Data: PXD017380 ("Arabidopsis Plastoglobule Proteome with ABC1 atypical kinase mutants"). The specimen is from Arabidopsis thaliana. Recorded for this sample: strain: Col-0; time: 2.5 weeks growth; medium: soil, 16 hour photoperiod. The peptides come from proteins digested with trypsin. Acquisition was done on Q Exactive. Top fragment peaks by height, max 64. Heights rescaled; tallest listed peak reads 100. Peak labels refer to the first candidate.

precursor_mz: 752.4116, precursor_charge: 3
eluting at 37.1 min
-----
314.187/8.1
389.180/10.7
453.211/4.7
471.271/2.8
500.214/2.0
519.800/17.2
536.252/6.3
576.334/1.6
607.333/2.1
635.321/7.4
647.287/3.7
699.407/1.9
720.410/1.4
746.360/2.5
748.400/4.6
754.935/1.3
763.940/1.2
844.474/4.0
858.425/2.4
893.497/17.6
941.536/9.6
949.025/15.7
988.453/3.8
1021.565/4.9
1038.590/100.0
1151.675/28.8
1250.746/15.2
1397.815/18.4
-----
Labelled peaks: 453.211 = b5-NH3, 471.271 = y7^2, 519.800 = y8^2, 536.252 = int(PYQF), 576.334 = y9^2, 635.321 = int(PYQFV), 699.407 = y11^2, 754.935 = y12-NH3^2, 844.474 = y6, 858.425 = b8, 893.497 = y14^2, 941.536 = y7, 949.025 = y15-NH3^2, 988.453 = b9-NH3, 1021.565 = y8-NH3, 1038.590 = y8, 1151.675 = y9, 1250.746 = y10, 1397.815 = y11
Proposed peptide: AGNVQPYQFVLPPNWKQLR (90%)
PTMs: none
Molecular formula: C106H159N29O26
Theoretical neutral mass: 2254.2011 Da
Mass error: +5.3 ppm
Share of listed intensity explained: 88%
Protein match: PsbP domain-containing protein 6, chloroplastic (PPD6, Q9LXX5)
Position in protein: 100-118
Species: Arabidopsis thaliana
Measured neutral mass: 2254.213 Da
Residues the ladder does not order: A1-Q5, P6-Q8, N14-R19